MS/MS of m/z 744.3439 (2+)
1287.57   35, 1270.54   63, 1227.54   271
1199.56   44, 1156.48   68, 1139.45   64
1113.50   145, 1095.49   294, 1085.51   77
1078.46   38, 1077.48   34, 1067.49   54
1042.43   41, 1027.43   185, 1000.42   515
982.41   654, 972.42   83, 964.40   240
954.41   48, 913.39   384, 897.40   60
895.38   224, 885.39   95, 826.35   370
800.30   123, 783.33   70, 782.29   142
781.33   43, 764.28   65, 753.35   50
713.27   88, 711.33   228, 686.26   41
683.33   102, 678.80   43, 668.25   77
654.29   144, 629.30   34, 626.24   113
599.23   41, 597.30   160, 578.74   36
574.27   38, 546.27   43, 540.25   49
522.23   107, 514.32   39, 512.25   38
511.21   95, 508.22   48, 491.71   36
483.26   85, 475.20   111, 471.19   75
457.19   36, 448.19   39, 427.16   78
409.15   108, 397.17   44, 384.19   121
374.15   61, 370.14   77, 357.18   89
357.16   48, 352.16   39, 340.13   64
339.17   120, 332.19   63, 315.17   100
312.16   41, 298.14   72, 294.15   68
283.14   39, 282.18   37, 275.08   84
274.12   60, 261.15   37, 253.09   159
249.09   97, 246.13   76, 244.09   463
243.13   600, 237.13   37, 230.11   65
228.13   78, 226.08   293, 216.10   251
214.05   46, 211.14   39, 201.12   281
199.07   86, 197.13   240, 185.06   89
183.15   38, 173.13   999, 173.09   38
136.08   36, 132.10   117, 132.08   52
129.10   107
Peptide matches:
1. SLNC(+57.02)VHDSSINEL: very high
Molecular formula: C60H98N18O24S
Error: +0.7 ppm
Intensity explained: 65%
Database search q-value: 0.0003
Source protein: Nop domain-containing protein (nol-58, O45012)
Organism: Caenorhabditis elegans
Measured neutral mass: 1486.673 Da
Order not shown by the fragments: S1-L2
Peak identities: a2 at 173.13, b9-H2O at 982.41, y2-H2O at 243.13, b9 at 1000.42, internal-NE at 244.09, b8 at 913.39, b7 at 826.35, b10-H2O at 1095.49, internal-NE-H2O at 226.08, b2 at 201.12, b11 at 1227.54, internal-NE-CO at 216.10, b6 at 711.33, b8-H2O at 895.38, internal-HD at 253.09, b10 at 1113.50, y1 at 132.10, b4 at 475.20, a6 at 683.33, b3 at 315.17, a8 at 885.39, internal-NC(+57.02)VH at 511.21, y3-H2O at 357.18, internal-NC(+57.02) at 275.08, a9 at 972.42, internal-LN at 228.13, internal-HDSS at 427.16, a10 at 1085.51, b3-NH3 at 298.14, internal-HDS at 340.13, y11-NH3 at 1270.54, internal-NC(+57.02)V at 374.15, y8-NH3 at 897.40, internal-C(+57.02)VH at 397.17, a11 at 1199.56, a5 at 546.27, b12++ at 678.80, internal-VHD at 352.16, b8-H2O++ at 448.19, b5 at 574.27, internal-VH at 237.13, y2 at 261.15, b9-H2O++ at 491.71, b8++ at 457.19, y11 at 1287.57

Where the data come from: The specimen is from Caenorhabditis elegans. Conditions of this sample: strain: syp-4::ha(ie29); gfp::cosa-1(meIs8); genotype: HA-tagged SYP-4, GFP-tagged COSA-1; material: meiotic nuclei from germline; time: young adult (48 hours after L1); medium: peptone-enriched nematode growth medium with E. coli OP50; treatment: bait: anti-HA antibody (SYP-4::HA); extract: anti-HA immunoprecipitation, in-gel digestion. The proteins had been digested by chymotrypsin.